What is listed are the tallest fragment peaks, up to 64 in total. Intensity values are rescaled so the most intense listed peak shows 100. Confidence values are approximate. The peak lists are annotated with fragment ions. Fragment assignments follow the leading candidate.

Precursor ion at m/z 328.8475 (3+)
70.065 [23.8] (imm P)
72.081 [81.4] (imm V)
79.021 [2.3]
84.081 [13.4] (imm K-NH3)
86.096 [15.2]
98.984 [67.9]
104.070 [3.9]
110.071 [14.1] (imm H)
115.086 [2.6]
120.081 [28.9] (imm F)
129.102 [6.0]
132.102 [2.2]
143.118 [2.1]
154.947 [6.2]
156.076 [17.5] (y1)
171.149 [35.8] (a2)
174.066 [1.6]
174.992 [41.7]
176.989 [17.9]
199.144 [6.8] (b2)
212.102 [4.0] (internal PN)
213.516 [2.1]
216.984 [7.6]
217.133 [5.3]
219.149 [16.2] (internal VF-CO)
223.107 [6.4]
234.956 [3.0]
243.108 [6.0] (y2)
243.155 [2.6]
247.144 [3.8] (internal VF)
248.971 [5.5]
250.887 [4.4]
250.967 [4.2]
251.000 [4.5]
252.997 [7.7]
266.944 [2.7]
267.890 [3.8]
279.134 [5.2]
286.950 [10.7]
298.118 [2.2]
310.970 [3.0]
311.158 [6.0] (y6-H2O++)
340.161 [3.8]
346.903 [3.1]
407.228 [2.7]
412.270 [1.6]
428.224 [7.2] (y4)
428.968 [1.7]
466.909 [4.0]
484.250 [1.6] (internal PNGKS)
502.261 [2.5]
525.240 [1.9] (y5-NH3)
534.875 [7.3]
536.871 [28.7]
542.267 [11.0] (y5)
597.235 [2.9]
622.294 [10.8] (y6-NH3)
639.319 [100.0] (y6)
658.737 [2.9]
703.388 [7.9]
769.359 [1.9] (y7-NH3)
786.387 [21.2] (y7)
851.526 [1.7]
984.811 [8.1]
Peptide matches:
* VVFPNGKSH (almost certain)
Share of listed intensity explained: 56%
From protein: Phenylalanine--tRNA ligase beta subunit (FARSB, Q9NSD9)
Residues: 289-297
Protein's organism: Homo sapiens
Measured neutral mass: 983.521 Da
Residues the ladder does not order: G6-K7

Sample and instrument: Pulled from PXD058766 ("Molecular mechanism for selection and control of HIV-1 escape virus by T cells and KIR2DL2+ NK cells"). Species in the dataset: Homo sapiens and Human immunodeficiency virus 1. Sample conditions: strain: CD4.221-C*12:02; material: B lymphoblastoid cells; treatment: HIV-1 NL4-3 infection; genotype: virus wild type; time: 3 days post infection; extract: HLA class I peptides (W6/32 immunoprecipitation); fraction: odd fraction pool. The peptides were measured without protease digestion. MS instrument: Q Exactive HF.